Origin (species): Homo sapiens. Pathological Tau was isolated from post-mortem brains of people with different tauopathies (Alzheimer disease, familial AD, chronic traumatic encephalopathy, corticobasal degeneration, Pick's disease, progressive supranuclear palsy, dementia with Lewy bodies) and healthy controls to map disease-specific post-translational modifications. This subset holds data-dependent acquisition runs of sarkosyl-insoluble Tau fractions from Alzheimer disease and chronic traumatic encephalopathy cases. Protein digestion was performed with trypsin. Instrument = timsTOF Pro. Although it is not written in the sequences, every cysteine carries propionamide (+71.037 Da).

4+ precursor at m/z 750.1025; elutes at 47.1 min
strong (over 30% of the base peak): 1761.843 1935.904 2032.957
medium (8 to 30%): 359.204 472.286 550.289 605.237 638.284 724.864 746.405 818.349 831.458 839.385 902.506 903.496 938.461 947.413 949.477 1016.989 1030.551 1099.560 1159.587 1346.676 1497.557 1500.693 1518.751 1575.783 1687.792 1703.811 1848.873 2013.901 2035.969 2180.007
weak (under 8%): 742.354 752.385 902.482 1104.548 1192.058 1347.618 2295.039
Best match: NVLDSSSDFPSSGEGATFTQSHHHLPSR
Match probability: 90%
Close rivals: -
Share of listed intensity explained: 58%
Bond coverage: 12 of 27
Taxon: Homo sapiens
Neutral mass: 2996.381 Da
Stretches of unproven order: N1-S7, G13-E14, A16-T17, F18-H22, P26-R28
Interpreted peaks: y3 at 359.204 | y4 at 472.286 | y6 at 746.405 | b8 at 818.349 | b9-H2O at 947.413 | y19^2+ at 1016.989 | y11 at 1346.676 | y13 at 1518.751 | y14 at 1575.783 | y15-NH3 at 1687.792 | y16 at 1761.843 | y17 at 1848.873 | y18 at 1935.904 | y19 at 2032.957 | y20 at 2180.007 | y21 at 2295.039